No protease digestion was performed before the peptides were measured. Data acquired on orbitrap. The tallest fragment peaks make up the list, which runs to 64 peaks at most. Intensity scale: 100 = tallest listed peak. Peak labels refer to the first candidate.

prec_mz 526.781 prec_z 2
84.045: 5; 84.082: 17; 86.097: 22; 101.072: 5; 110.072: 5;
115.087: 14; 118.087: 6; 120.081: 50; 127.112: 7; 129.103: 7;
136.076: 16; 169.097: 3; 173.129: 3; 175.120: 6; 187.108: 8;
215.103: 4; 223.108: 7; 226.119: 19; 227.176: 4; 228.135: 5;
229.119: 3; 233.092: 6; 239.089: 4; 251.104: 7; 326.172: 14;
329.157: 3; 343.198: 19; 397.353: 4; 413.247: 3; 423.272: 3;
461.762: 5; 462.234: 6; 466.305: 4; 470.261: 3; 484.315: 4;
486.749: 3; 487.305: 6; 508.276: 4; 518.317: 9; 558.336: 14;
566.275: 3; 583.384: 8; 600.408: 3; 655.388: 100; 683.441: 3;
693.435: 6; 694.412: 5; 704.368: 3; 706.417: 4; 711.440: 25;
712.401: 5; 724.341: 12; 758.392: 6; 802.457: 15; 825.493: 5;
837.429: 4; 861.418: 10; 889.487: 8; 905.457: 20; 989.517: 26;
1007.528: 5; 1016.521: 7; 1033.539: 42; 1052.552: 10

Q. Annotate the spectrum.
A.
175.120: y1 +R
487.305: y4 +AIQ
558.336: y5 +A
655.388: y6 +P
802.457: y7 +F
889.487: y8 +S
251.104: b2 +YS
233.092: b2-H2O
861.418: b8-NH3
223.108: a2
1052.552: prec
84.045: Q-NH3 immonium
86.097: L/I immonium
101.072: Q immonium
120.081: F immonium
136.076: Y immonium

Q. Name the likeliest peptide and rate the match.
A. YSFPAAIQR
Chance of being right: 99%
Other possibilities: none in contention
Probably mixed in: KLLEVQPQV [z=2] - y1 118.087, y3 343.198, b4 484.315, b5 583.384, b6 711.440